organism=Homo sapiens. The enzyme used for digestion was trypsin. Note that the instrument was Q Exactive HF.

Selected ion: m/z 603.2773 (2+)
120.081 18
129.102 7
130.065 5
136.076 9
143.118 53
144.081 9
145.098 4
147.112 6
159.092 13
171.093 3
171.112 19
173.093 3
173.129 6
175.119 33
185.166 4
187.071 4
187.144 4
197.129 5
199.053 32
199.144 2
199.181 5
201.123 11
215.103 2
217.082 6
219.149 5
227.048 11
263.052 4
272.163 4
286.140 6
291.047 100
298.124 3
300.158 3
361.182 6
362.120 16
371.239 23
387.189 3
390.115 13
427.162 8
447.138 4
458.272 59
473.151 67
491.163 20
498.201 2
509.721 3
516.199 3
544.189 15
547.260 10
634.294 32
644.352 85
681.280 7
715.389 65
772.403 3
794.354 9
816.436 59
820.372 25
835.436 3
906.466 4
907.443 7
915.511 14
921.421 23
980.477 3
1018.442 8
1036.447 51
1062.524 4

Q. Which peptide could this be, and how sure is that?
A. C(+39.99)M(+15.99)VTAWSPVR
Assignment confidence: 0.90

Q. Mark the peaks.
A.
291.047,b2
644.352,y5
473.151,b4-18
715.389,y6
816.436,y7
458.272,y4
175.119,y1
371.239,y3
491.163,b4
362.120,a3
544.189,b5-18
915.511,y8
390.115,b3
159.092,imm W
201.123,int VT
227.048,b2-64
427.162,b4-64
173.129,int VT-28
197.129,int PV
263.052,a2
272.163,int VTA
145.098,int TA-28
173.093,int TA
498.201,b5-64

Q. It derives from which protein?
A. Prostaglandin F2 receptor negative regulator (PTGFRN, Q9P2B2), residues 655 to 664.

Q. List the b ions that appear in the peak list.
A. b2, b3 and b4.